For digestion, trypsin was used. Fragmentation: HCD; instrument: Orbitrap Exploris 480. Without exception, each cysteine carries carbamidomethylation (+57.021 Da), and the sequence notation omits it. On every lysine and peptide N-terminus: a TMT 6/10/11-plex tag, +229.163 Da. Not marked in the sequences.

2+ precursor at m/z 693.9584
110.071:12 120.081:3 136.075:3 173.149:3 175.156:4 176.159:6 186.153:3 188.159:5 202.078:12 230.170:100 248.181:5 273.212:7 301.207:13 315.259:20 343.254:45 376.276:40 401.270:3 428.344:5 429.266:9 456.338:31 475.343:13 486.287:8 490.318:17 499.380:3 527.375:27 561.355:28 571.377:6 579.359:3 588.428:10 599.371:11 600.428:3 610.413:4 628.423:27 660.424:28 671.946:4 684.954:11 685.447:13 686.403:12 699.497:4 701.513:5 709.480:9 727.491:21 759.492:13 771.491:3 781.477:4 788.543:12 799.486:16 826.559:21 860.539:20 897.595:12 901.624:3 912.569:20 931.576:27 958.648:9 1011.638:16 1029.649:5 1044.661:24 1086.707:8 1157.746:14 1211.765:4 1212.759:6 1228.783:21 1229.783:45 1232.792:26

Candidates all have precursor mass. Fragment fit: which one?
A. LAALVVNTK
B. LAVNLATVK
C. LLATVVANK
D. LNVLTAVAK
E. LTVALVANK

The peptide is LLATVVANK (C). A count of matched b and y ions gives 4 for A, 6 for B, 16 for C, 4 for D and 10 for E.

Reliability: 0.99
Annotated peaks:
y(1) 376.276
y(2) 490.318
y(3) 561.355
y(4) 660.424
y(5) 759.492
y(6) 860.539
y(7) 931.576
y(8) 1044.661
b(1) 343.254
b(2) 456.338
b(3) 527.375
b(4) 628.423
b(5) 727.491
b(6) 826.559
b(7) 897.595
b(8) 1011.638
b(4)-H2O 610.413
b(5)-H2O 709.480
a(1) 315.259
a(2) 428.344
a(3) 499.380
a(4) 600.428
a(5) 699.497
precursor-H2O++ 684.954
precursor-NH3++ 685.447
whole tag 230.170